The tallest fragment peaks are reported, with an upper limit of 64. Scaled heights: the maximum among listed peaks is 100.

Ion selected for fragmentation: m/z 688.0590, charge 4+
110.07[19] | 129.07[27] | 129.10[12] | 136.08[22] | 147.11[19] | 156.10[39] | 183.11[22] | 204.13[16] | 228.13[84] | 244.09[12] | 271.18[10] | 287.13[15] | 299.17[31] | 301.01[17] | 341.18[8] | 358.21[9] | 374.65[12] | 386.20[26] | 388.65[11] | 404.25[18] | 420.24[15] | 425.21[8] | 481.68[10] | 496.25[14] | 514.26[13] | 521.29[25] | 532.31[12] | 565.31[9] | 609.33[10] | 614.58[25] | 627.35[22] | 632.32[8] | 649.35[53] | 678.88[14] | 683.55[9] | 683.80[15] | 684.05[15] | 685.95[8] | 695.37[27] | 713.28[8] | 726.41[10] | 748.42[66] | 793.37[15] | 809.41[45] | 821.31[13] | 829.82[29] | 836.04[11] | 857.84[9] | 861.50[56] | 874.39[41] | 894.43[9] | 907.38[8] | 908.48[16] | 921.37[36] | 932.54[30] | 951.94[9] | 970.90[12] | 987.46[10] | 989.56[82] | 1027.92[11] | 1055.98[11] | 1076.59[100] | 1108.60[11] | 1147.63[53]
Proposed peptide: GADEHEHADYYHSEK[+72.0211]VNYQTGVK, 90%
Monoisotopic mass: 2748.2052 Da | Intensity explained: 37% | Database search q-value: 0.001 | Measured neutral mass: 2748.207 Da
Peaks accounted for: imm. H (110.07); b2 (129.07); y1-18 (129.10); imm. Y (136.08); y1 (147.11); b3 (244.09); int. QTG (287.13); int. QTGV (386.20); b7^2 (388.65); y4 (404.25); b9^2 (481.68); y5 (532.31); b15^3 (614.58); parent-18^4 (683.55); parent-17^4 (683.80); parent-17^4 isotope (684.05); y6 (695.37); b12^2 (713.28); y7 (809.41); b14^2 (821.31); y20^3 (836.04); y21^3 (874.39); y14^2 (894.43); y8 (908.48); b15^2 (921.37); y15^2 (951.94); b16^2 (970.90); y16^2 (987.46); b17^2 (1027.92); y17^2 (1055.98); y9 (1108.60)

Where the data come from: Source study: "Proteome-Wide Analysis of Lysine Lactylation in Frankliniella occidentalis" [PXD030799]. Taxonomy: Frankliniella sp. BIOUG14947-G11. Conditions of this sample: material: whole insect; extract: anti-lactyllysine immunoaffinity enrichment. Digestion was done with trypsin. Precursors were fragmented using HCD; instrument: Q Exactive HF.